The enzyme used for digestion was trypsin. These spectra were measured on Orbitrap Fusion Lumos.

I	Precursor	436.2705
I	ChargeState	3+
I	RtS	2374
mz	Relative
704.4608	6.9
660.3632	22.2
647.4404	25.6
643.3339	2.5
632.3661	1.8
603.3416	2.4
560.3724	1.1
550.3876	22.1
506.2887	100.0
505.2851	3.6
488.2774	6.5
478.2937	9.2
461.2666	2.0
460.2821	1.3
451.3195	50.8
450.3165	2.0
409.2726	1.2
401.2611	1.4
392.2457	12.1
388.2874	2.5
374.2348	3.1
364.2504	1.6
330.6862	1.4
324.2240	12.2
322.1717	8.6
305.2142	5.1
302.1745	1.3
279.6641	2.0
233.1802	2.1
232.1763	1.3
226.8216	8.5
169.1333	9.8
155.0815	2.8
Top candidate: (+304.21)-SNPGPVK(+304.21) [high, 99%]
Explained intensity: 85%
Bonds covered: 6 of 6
Stretches of unproven order: none
Marked peaks: 155.0815 int(PG) | 305.2142 cleaved tag | 324.2240 y3^2+ | 364.2504 a1 | 392.2457 b1 | 401.2611 y5^2+ | 451.3195 y1 | 478.2937 a2 | 488.2774 b2-18 | 506.2887 b2 | 550.3876 y2 | 603.3416 b3 | 632.3661 a4 | 643.3339 b4-17 | 647.4404 y3 | 660.3632 b4 | 704.4608 y4